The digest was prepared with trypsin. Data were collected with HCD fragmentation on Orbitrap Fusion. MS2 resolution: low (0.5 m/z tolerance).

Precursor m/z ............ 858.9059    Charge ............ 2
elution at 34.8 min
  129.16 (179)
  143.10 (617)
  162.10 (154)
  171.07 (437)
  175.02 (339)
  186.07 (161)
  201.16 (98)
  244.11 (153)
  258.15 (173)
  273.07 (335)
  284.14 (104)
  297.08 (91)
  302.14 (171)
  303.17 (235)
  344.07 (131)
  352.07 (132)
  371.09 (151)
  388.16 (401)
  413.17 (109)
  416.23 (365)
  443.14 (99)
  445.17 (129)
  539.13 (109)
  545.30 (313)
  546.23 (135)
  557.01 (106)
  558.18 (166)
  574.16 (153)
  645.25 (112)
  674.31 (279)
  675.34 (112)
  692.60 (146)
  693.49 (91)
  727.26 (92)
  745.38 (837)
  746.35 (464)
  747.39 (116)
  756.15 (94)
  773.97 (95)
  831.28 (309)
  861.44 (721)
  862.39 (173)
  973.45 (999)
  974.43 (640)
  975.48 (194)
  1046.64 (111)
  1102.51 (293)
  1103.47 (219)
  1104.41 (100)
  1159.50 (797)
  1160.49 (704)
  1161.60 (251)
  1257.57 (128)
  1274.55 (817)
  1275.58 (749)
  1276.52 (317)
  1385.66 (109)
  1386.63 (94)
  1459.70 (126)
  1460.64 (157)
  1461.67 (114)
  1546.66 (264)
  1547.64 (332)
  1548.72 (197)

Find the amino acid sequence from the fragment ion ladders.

The neutral mass calculated from the precursor m/z 858.9059 and charge 2+ is 1715.797 Da.

y series, C-terminal end first, starting from the mass of water plus a proton (19.018):
y1 175.02: +156.00 = R
y2 303.17: +128.15 = K/Q
y3 416.23: +113.06 = L/I
y4 545.30: +129.07 = E
y5 674.31: +129.01 = E
y6 745.38: +71.07 = A
y8 973.45: +228.07 = a gap (could be D + L/I, or E + V, or M + P, or N + N, in either order)
y9 1102.51: +129.06 = E
y10 1159.50: +56.99 = G
y11 1274.55: +115.05 = D
y13 1459.70: +185.15 = a gap (could be A + N, or G + K/Q, in either order)
y14 1546.66: +86.96 = S
Difference between MH+ and the last y ion: 170.14 = a gap (could be A + V, or G + L/I, in either order)

Series: b; read from: N-terminus; start: a proton (1.007):
b2 171.07: +170.06 = a gap (could be A + V, or G + L/I, in either order)
b3 258.15: +87.08 = S
b5 443.14: +184.99 = a gap (could be A + N, or G + K/Q, in either order)
b6 558.18: +115.04 = D

The steps fix <gap 170.06>S<gap 184.99>DGE<gap 228.07>AEEL(K/Q)R, where a mass stands for residues that they leave open. Mass does not tell L from I, so L stands for either.

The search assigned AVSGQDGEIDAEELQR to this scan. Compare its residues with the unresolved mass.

170.06 = AV (calculated 170.106)
184.99 = GQ (calculated 185.080)
228.07 = ID (calculated 228.111)
Calculated mass 1715.796 Da; observed 1715.797 Da.

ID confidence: 0.99
Fragment annotation: [(973.45, "y8"), (745.38, "y6"), (1274.55, "y11"), (1159.50, "y10"), (1275.58, "y11 isotope"), (1160.49, "y10 isotope"), (974.43, "y8 isotope"), (143.10, "a2"), (746.35, "y6 isotope"), (171.07, "b2"), (416.23, "y3"), (175.02, "y1"), (545.30, "y4"), (1102.51, "y9"), (674.31, "y5"), (1546.66, "y14"), (303.17, "y2"), (1103.47, "y9 isotope"), (258.15, "b3"), (558.18, "b6"), (546.23, "y4 isotope"), (1257.57, "y11-NH3"), (1459.70, "y13"), (675.34, "y5 isotope"), (1385.66, "y12-NH3"), (443.14, "b5"), (773.97, "y14²⁺"), (1386.63, "y12-NH3 isotope"), (727.26, "b8-NH3"), (297.08, "b4-H2O")]